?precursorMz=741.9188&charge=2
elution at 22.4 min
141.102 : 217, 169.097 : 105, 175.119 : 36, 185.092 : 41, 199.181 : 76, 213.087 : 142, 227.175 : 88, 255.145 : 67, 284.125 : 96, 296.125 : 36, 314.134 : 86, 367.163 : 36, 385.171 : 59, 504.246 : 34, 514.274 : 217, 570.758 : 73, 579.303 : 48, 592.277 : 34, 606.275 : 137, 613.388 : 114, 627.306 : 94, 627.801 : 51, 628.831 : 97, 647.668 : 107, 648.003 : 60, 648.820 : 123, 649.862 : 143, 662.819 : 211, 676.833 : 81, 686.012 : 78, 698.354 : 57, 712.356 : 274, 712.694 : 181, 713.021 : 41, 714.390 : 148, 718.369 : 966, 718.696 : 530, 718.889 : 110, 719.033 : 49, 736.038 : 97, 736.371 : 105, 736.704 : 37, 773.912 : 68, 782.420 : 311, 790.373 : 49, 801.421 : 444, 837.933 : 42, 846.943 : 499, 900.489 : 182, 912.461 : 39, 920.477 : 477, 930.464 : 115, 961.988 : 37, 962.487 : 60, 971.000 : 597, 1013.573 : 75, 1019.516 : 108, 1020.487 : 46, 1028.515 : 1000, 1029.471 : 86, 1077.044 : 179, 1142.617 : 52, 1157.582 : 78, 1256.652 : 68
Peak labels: 175.119 y1 | 613.388 y6 | 930.464 y9 | 1157.582 y11 | 579.303 y11^2 | 1256.652 y12 | 628.831 y12^2 | 227.175 b2 | 912.461 y9-H2O | 199.181 a2
Suggested sequence: LIVNLSDDPKGGVR
Estimated confidence: probable
Modified residues: none; Error: +1.9 ppm; Protein: Uncharacterized protein (Amuc_1828, B2UN35); Residues: 211-224; Taxon: Akkermansia muciniphila
Apparently also in the isolation window: APDTFEQHRELVSSIGNAPR (3+), giving 169.097 b2 | 284.125 b3 | 385.171 b4 | 514.274 y5 | 714.390 y7 | 801.421 y8 | 900.489 y9 | 1013.573 y10 | 1142.617 y11

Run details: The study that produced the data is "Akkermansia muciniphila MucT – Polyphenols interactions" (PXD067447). The analysed material came from Akkermansia muciniphila ATCC BAA-835. Sample conditions: strain: MucT (ATCC BAA-835); material: cells; medium: basal medium; treatment: vehicle control; time: 21 h. Digestion of the proteins employed trypsin. Note that the data were acquired on Orbitrap Exploris 480 with HCD fragmentation.